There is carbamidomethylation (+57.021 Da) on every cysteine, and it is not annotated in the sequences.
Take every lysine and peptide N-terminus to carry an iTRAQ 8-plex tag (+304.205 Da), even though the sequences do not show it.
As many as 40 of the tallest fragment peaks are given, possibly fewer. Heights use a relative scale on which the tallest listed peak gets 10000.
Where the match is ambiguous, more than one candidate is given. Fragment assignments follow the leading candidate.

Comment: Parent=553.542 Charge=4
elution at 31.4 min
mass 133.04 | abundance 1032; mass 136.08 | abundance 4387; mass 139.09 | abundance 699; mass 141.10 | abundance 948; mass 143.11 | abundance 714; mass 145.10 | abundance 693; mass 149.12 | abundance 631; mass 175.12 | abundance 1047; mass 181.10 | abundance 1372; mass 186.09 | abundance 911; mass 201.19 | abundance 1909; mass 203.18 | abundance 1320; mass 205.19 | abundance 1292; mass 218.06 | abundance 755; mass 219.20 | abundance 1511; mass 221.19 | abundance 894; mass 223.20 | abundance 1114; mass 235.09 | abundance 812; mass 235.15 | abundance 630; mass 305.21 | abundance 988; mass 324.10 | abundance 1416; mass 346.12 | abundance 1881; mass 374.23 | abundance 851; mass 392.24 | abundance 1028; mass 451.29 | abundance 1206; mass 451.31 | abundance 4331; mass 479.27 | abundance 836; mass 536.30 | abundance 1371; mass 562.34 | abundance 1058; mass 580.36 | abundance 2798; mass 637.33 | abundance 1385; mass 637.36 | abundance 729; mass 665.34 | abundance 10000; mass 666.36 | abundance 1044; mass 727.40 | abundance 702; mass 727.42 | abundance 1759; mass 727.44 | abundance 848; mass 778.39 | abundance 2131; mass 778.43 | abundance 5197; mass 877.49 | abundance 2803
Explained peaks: 451.31 -> y1 +K; 580.36 -> y2 +E; 727.42 -> y3 +F; 392.24 -> b1 +S; 479.27 -> b2 +S; 536.30 -> b3 +G; 665.34 -> b4 +E; 778.43 -> b5 +I; 877.49 -> b6 +V; 562.34 -> y2-H2O; 218.06 -> internal-CG; 324.10 -> internal-YC; 136.08 -> imm Y; 305.21 -> whole tag
Top candidate: SSGEIVYCGQVFEK
Confidence in the match: secure
Modifications: only the fixed ones; Share of listed intensity explained: 58%; Neutral mass: 2210.139 Da

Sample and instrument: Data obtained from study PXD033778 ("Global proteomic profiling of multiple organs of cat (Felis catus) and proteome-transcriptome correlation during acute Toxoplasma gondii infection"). The sample analysed here came from Felis catus. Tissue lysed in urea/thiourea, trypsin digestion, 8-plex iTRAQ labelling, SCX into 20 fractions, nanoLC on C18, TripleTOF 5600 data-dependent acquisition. Enzymatic digestion was performed using trypsin. What were the spectra measured on? TripleTOF 5600.